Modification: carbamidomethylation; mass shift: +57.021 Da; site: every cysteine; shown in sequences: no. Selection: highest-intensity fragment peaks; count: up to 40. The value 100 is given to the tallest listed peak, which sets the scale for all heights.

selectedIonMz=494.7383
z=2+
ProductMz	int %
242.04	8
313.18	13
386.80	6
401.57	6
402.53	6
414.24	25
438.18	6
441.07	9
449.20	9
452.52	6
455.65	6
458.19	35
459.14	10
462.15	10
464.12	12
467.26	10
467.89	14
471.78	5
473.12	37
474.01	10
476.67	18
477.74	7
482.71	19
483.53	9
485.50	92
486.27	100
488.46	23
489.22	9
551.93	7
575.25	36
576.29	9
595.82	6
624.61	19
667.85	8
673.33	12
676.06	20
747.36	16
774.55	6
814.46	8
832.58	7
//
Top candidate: [Acetyl]-AQATGDVER
Est. probability: 99%
Mods: acetylation on the N-terminus; Molecular formula: C39H65N13O17; Error: -0.1 ppm; Share of listed intensity explained: 32%; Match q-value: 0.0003; Precursor neutral mass: 987.462 Da
Fragment assignments: 485.50 = prec-H2O++, 575.25 = y5, 414.24 = b4, 747.36 = y7, 313.18 = b3, 576.29 = y5 iso1, 814.46 = b8, 242.04 = b2, 438.18 = y8++

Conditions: The sample analysed here came from Ceratopteris richardii. Experimental condition: run type: fraction series; material: frond extract; extract: native extract, size exclusion chromatography. For digestion, trypsin was used. For these measurements the instrument was Orbitrap Fusion. The fragment scans are low resolution (about ±0.5 m/z).